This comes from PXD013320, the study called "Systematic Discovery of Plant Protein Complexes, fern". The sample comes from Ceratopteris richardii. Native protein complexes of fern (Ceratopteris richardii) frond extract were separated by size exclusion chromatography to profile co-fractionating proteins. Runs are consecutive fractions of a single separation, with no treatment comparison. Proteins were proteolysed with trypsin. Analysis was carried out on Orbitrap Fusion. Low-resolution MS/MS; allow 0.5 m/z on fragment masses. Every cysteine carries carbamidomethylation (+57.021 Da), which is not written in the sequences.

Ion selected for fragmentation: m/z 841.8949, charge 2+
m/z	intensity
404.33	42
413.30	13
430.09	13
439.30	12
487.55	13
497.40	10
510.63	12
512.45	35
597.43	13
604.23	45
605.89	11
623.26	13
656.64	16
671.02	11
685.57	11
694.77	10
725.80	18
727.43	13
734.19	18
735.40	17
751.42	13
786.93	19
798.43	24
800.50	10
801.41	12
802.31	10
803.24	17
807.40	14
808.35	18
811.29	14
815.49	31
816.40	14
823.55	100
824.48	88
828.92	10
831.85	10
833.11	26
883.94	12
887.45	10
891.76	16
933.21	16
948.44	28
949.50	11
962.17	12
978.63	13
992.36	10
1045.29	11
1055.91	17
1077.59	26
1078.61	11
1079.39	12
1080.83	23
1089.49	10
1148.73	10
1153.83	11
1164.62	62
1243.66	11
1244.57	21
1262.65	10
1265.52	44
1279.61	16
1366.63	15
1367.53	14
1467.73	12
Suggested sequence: TNTTTSETNESLASAR (prob. 99%)
Formula: C65H111N21O31
Monoisotopic mass: 1681.7755 Da
Backbone bonds with an ion: 8 of 15
Organism: Ceratopteris richardii
Peak labels:
404.33	42	y4
413.30	13	none
430.09	13	none
439.30	12	none
487.55	13	none
497.40	10	none
510.63	12	none
512.45	35	none
597.43	13	none
604.23	45	y6
605.89	11	none
623.26	13	none
656.64	16	none
671.02	11	none
685.57	11	none
694.77	10	none
725.80	18	none
727.43	13	none
734.19	18	none
735.40	17	b7
751.42	13	none
786.93	19	none
798.43	24	none
800.50	10	none
801.41	12	none
802.31	10	none
803.24	17	none
807.40	14	none
808.35	18	none
811.29	14	none
815.49	31	none
816.40	14	none
823.55	100	none
824.48	88	none
828.92	10	none
831.85	10	none
833.11	26	prec-18^2
883.94	12	none
887.45	10	none
891.76	16	none
933.21	16	none
948.44	28	y9
949.50	11	y9+i
962.17	12	none
978.63	13	none
992.36	10	none
1045.29	11	none
1055.91	17	none
1077.59	26	y10
1078.61	11	y10+i
1079.39	12	b10
1080.83	23	none
1089.49	10	none
1148.73	10	none
1153.83	11	none
1164.62	62	y11
1243.66	11	none
1244.57	21	none
1262.65	10	b12-17
1265.52	44	y12
1279.61	16	b12
1366.63	15	y13
1367.53	14	y13+i
1467.73	12	y14